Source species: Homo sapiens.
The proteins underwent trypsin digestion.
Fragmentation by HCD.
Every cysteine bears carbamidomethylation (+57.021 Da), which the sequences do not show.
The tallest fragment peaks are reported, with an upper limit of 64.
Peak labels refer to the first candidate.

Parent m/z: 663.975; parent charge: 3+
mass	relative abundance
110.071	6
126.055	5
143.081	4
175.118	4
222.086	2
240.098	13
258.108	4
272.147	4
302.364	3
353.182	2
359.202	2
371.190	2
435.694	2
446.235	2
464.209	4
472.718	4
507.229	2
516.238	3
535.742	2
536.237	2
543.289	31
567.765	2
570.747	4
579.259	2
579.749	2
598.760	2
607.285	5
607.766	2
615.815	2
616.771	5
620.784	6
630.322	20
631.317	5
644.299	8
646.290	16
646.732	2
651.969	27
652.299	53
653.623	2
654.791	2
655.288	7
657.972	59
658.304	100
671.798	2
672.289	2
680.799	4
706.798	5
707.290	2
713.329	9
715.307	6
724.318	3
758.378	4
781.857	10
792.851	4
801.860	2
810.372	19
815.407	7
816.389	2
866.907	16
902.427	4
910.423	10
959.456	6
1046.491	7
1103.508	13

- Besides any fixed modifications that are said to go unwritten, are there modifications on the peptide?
  Yes, the peptide carries acetylation on the N-terminus.

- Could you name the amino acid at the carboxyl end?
  Arginine, written R.

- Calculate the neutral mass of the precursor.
  1988.903 Da, from (m/z − 1.00728) × 3.

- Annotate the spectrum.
  y1 +R (175.118), y3 +PS (359.202), y4 +S (446.235), y5 +P (543.289), y5(2+) (272.147), y6 +S (630.322), y7 +Q (758.378), y8 +G (815.407), y9 +S (902.427), y10 +G (959.456), y11 +S (1046.491), y12 +G (1103.508), y13(2+) +H (620.784), y15(2+) +GQ (713.329), y16(2+) +H (781.857), y17(2+) +G (810.372), y18(2+) +L (866.907), y19(2+) +S (910.423), y19(3+) (607.285), b2 +[Acetyl]-QS (258.108), b3 +L (371.190), b9(2+) (472.718), b10(2+) +S (516.238), b13(2+) +GSG (616.771), b14(2+) +Q (680.799), b15(2+) +S (724.318), y17-NH3(2+) (801.860), b2-H2O (240.098), b3-H2O (353.182), b8-NH3(2+) (435.694), b9-NH3(2+) (464.209), b10-H2O(2+) (507.229), b11-H2O(2+) (535.742), b11-NH3(2+) (536.237), b12-H2O(2+) (579.259), b12-NH3(2+) (579.749), b13-H2O(2+) (607.766), b14-H2O(2+) (671.798), b14-NH3(2+) (672.289), b15-H2O(2+) (715.307), a1 (143.081), precursor-H2O(3+) (657.972), precursor-NH3(3+) (658.304), immonium H (110.071)

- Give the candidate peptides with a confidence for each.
  [Acetyl]-QSLGHGQHGSGSGQSPSPSR (99%)